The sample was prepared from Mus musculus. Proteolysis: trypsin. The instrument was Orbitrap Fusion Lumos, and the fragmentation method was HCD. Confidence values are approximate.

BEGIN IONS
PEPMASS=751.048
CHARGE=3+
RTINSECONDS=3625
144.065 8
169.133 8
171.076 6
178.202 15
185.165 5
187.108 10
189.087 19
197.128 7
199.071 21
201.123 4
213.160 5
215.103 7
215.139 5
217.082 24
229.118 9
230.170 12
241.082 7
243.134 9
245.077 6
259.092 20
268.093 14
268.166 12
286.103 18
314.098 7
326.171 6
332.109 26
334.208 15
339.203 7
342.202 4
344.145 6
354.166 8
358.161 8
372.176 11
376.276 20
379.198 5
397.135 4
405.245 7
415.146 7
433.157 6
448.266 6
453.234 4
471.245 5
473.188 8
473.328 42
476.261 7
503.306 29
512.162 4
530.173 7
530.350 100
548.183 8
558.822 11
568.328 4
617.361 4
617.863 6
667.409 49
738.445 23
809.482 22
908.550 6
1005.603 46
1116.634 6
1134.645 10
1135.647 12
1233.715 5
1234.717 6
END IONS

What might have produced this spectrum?
DTSEDVEELVEPVAAHGPK(tmt)
Reliability: almost certain, 99%

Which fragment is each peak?
169.133 is int(PV-CO); 185.165 is int(LV-CO); 187.108 is int(DV-CO); 189.087 is a2; 197.128 is int(PV); 199.071 is b2-H2O; 201.123 is int(VE-CO); 213.160 is int(LV); 215.103 is int(DV); 215.139 is int(EL-CO); 217.082 is b2; 229.118 is int(VE); 230.170 is intact tag; 241.082 is int(EE-H2O); 243.134 is int(EL); 245.077 is int(ED); 259.092 is int(EE); 268.166 is int(PVA); 286.103 is b3-H2O; 314.098 is int(SED-H2O); 326.171 is int(VEP); 332.109 is int(SED); 334.208 is y4 2+; 339.203 is int(PVAA); 342.202 is int(ELV); 344.145 is int(EDV); 354.166 is int(EEL-H2O); 358.161 is int(VEE); 372.176 is int(EEL); 376.276 is y1; 405.245 is y6 2+; 415.146 is b4-H2O; 433.157 is b4; 471.245 is int(VEEL); 473.188 is int(EDVE); 473.328 is y2; 476.261 is int(PVAAH); 503.306 is y8 2+; 530.173 is b5-H2O; 530.350 is y3; 548.183 is b5; 558.822 is y9-H2O 2+; 617.361 is y10 2+; 617.863 is y10 2+ M+1; 667.409 is y4; 738.445 is y5; 809.482 is y6; 908.550 is y7; 1005.603 is y8; 1116.634 is y9-H2O; 1134.645 is y9; 1135.647 is y9 M+1; 1233.715 is y10; 1234.717 is y10 M+1

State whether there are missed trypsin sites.
The peptide contains none.

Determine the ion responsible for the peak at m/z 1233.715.
The peak at m/z 1233.715 is y10: the last 10 residues (VEPVAAHGPK), charge 1+.